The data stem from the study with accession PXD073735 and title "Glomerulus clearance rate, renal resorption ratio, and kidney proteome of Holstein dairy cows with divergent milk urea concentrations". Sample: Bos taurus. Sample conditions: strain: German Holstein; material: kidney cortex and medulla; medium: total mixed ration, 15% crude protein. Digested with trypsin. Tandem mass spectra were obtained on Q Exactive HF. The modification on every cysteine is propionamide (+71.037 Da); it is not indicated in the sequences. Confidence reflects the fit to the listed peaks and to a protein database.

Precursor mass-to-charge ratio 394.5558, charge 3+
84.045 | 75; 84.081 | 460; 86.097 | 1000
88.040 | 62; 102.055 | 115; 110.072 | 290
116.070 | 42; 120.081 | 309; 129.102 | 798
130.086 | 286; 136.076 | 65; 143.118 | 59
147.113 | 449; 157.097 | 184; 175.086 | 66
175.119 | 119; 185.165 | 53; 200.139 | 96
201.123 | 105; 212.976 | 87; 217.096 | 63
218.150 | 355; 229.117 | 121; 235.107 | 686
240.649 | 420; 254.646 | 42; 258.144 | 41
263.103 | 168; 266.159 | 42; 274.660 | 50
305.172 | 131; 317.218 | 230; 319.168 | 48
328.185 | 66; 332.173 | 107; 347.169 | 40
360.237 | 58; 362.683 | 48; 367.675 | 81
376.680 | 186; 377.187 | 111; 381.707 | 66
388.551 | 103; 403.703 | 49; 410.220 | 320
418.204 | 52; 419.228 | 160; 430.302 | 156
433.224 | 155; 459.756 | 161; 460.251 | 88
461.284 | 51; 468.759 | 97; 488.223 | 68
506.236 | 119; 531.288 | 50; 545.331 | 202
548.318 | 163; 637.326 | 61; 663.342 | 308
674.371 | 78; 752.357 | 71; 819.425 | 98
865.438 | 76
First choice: HKELEDLVAK, probability 0.99
Modified residues: none
Elemental formula: C52H88N14O17
Precursor mass error: +0.3 ppm
Protein's organism: Bos taurus
Observed mass: 1180.646 Da
Stretches of unproven order: H1-K2, E3-L4
What each peak is: 84.05 immonium E-18 | 84.08 immonium K-17 | 86.10 immonium L/I | 88.04 immonium D | 102.06 immonium E | 110.07 immonium H | 129.10 y1-18 | 130.09 y1-17 | 147.11 y1 | 200.14 y2-18 | 201.12 y2-17 | 218.15 y2 | 254.65 b4^2 | 266.16 b2 | 317.22 y3 | 319.17 b5^2 | 328.19 int. DLV | 367.68 b6-18^2 | 376.68 b6^2 | 388.55 precursor-18^3 | 430.30 y4 | 433.22 b7^2 | 545.33 y5 | 637.33 b5 | 674.37 y6 | 752.36 b6 | 865.44 b7
Likely co-fragmented peptide: DFVGVDSTGKR (3+), giving 175.12 y1 | 263.10 b2 | 360.24 y3 | 461.28 y4 | 548.32 y5 | 663.34 y6